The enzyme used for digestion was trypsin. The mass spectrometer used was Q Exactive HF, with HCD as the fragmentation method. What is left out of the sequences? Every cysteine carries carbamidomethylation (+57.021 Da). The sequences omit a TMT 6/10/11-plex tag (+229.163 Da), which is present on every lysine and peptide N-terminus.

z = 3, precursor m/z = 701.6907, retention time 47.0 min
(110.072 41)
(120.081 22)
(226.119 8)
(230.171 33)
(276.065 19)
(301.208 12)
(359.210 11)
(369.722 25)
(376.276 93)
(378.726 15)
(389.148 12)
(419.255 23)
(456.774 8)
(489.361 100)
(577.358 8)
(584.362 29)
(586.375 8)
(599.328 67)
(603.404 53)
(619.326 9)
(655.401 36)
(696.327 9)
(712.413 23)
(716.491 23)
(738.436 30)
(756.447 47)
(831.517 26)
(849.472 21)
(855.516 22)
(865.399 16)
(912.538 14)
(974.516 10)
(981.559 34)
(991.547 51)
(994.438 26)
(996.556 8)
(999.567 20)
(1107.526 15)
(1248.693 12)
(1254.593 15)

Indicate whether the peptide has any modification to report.
No reportable modification.

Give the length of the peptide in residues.
Length: 15 residues.

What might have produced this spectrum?
EPYMDEIFHLPQAQR (99%)

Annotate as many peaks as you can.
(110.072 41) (immonium H)
(120.081 22) (immonium F)
(226.119 8) (unknown)
(230.171 33) (whole tag)
(276.065 19) (unknown)
(301.208 12) (unknown)
(359.210 11) (b1)
(369.722 25) (unknown)
(376.276 93) (unknown)
(378.726 15) (unknown)
(389.148 12) (unknown)
(419.255 23) (unknown)
(456.774 8) (unknown)
(489.361 100) (unknown)
(577.358 8) (unknown)
(584.362 29) (unknown)
(586.375 8) (unknown)
(599.328 67) (y5)
(603.404 53) (unknown)
(619.326 9) (b3)
(655.401 36) (unknown)
(696.327 9) (b9++)
(712.413 23) (y6)
(716.491 23) (unknown)
(738.436 30) (unknown)
(756.447 47) (unknown)
(831.517 26) (unknown)
(849.472 21) (y7)
(855.516 22) (unknown)
(865.399 16) (b5)
(912.538 14) (unknown)
(974.516 10) (unknown)
(981.559 34) (unknown)
(991.547 51) (unknown)
(994.438 26) (b6)
(996.556 8) (unknown)
(999.567 20) (unknown)
(1107.526 15) (b7)
(1248.693 12) (unknown)
(1254.593 15) (b8)
Probably mixed in: APSVATVGSICDLNLK [z=3] - y1 376.276, y2 489.361, b4 584.362, y3 603.404, b5 655.401, y4 716.491, b6 756.447, y5 831.517, b7 855.516, b8 912.538, y6 991.547, b9 999.567, y9 1248.693